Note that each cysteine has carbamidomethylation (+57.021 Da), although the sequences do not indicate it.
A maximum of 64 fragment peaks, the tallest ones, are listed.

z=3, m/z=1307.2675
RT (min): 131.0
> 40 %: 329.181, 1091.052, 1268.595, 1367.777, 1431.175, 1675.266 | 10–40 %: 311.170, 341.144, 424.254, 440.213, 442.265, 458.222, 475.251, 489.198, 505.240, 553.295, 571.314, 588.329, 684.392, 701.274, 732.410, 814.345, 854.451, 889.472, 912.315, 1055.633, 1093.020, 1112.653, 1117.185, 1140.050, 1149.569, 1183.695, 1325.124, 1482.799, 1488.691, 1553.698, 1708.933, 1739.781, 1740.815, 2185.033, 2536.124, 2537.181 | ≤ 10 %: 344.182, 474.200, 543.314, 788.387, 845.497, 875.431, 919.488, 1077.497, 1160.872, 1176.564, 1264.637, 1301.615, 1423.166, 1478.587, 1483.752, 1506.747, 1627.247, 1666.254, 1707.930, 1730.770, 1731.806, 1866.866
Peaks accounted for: 475.25 is y4 | 588.33 is y5 +L | 919.49 is y8 +TMV | 1264.64 is y11 +DMV | 1866.87 is y16 | 1268.60 is y22 2+ | 1325.12 is y23 2+ +L | 1431.18 is y25 2+ +PD | 1488.69 is y26 2+ +D | 1675.27 is y29 2+ +PFE | 1739.78 is y30 2+ +E | 329.18 is b3 +LNT | 442.27 is b4 +L | 571.31 is b5 +E | 458.22 is y4-NH3 | 1666.25 is y29-H2O 2+ | 1730.77 is y30-H2O 2+ | 311.17 is b3-H2O | 424.25 is b4-H2O | 553.30 is b5-H2O | 543.31 is a5 | 1301.62 is parent-NH3 3+ | 344.18 is TLE internal | 489.20 is PFED internal | 701.27 is PFEDPD internal
Matches:
* LNTLEPFEDPDLPTNELDESEKEDMVTMVLQEAK - 0.90
Modified residues: none
Formula: C168H267N39O64S2
Theoretical neutral mass: 3918.8278 Da
Error: -12.0 ppm
Share of listed intensity explained: 49%
Backbone bonds with an ion: 12 of 33
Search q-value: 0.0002
From protein: Protein LTV1 homolog (Ltv1, A0A9J7FHW2)
Residues: 309-342

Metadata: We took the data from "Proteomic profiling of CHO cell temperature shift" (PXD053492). The sample under study is from Cricetulus griseus. Conditions of this sample: strain: CHO-K1 (monoclonal antibody producing); material: cells; medium: SFM-II; treatment: temperature shift to 31 °C. Digestion: trypsin. Instrument used: Orbitrap Eclipse. Fragmentation used: HCD.